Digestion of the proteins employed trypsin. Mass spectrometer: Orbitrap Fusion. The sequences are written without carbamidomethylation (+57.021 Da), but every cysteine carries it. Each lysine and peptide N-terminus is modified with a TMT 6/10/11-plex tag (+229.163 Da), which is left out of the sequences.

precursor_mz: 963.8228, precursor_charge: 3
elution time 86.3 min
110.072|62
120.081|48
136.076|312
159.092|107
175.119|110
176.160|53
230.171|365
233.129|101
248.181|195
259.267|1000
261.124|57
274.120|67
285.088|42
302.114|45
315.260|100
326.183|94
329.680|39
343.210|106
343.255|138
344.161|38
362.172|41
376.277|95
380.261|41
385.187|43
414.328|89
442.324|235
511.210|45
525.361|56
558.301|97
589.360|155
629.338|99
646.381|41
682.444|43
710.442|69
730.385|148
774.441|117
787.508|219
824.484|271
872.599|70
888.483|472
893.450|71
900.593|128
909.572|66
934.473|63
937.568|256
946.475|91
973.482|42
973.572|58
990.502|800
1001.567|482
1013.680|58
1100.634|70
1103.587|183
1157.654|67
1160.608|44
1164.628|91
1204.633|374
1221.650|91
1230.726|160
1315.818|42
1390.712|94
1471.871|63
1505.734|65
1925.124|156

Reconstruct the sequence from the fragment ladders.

With m/z 963.8228 and charge 3+, the precursor has a neutral mass of 2888.447 Da.

y series, read from the C-terminus, beginning at water plus a proton (19.018):
y1 175.119: +156.101 = R
y3 343.210: +168.091 = a mass that would fit A + P
y 558.301: +215.091 = a mass that would fit N + T, or Q + S
y 629.338: +71.037 = A
y 730.385: +101.047 = T
y 893.450: +163.065 = Y
y 990.502: +97.052 = P
y 1103.587: +113.085 = L/I
y 1204.633: +101.046 = T
y 1390.712: +186.079 = W
y 1505.734: +115.022 = D
From: last y ion; to: whole peptide (MH+); difference: 1383.72 = a gap, not read here

Start at 1.007 (a proton) and follow the b series from the N-terminus:
b1 343.255: +342.248 = L/I with the terminal +229.16
b2 442.324: +99.069 = V
b3 589.360: +147.036 = M(+15.99)
b4 646.381: +57.021 = G
b5 774.441: +128.060 = Q
b6 888.483: +114.042 = N
b7 1001.567: +113.084 = L/I
b8 1164.628: +163.061 = Y
b9 1221.650: +57.022 = G

Joining the ladders at b 1221.650 and y 1505.734: 163.08 = Y

Result: LVM(ox)GQNLYGYDWTLPYTA[215.091][168.091]R, incomplete where a mass is shown. L = Leu or Ile.

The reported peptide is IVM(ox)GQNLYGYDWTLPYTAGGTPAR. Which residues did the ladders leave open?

GGT accounts for the 215.091 gap (calc. 215.091).
PA accounts for the 168.091 gap (calc. 168.090).
Whole peptide: calculated 2888.437 Da, measured 2888.447.

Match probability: 0.99
Fragment assignments: 136.076 immonium Y, 159.092 immonium W, 175.119 y1, 230.171 whole tag, 233.129 internal PY-28, 261.124 internal PY, 274.120 internal DW-28, 302.114 internal DW, 315.260 a1, 326.183 y3-17, 343.210 y3, 343.255 b1, 344.161 internal PYT-18, 362.172 internal PYT, 414.328 a2, 442.324 b2, 525.361 b3-64, 558.301 y6, 589.360 b3, 629.338 y7, 646.381 b4, 710.442 b5-64, 730.385 y8, 774.441 b5, 824.484 b6-64, 888.483 b6, 893.450 y9, 937.568 b7-64, 973.482 y10-17, 973.572 a7, 990.502 y10, 1001.567 b7, 1100.634 b8-64, 1103.587 y11, 1157.654 b9-64, 1164.628 b8, 1204.633 y12, 1221.650 b9, 1390.712 y13, 1505.734 y14